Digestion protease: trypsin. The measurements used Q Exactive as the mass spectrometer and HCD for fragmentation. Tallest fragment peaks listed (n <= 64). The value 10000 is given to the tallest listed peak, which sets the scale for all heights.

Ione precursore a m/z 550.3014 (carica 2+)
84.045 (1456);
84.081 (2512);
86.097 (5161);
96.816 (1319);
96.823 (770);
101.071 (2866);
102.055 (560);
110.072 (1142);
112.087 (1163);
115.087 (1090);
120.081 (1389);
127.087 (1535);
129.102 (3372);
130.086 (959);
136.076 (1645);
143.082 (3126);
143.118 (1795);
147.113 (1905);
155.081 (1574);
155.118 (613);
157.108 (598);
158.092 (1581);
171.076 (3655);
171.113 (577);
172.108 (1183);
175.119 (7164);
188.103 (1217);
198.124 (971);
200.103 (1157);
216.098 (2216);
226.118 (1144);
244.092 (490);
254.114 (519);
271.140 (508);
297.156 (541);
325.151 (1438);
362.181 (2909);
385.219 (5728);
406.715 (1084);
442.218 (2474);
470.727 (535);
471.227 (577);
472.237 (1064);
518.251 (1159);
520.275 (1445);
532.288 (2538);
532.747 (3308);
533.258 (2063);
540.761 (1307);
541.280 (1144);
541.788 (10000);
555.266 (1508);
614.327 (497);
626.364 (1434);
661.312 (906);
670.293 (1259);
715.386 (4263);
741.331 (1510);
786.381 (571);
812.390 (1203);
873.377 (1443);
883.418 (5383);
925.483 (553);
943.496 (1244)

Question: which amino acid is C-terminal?
Arginine, i.e. R.

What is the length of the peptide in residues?
A total of 9 residues.

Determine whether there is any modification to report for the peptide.
No modifications to list.

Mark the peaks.
175.119  y1
715.386  y6
943.496  y8
385.219  b3
626.364  b5
925.483  b8
157.108  y1-H2O
158.092  y1-NH3
541.788  precursor-NH3++
84.045  imm. Q-NH3
86.097  imm. L/I
101.071  imm. Q
112.087  imm. R-NH3

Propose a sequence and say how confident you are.
RLDQLGNQR (98%)

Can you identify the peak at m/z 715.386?
m/z 715.386 is y6: the last 6 residues (QLGNQR), charge 1+.

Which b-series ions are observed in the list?
b3, b5 and b8.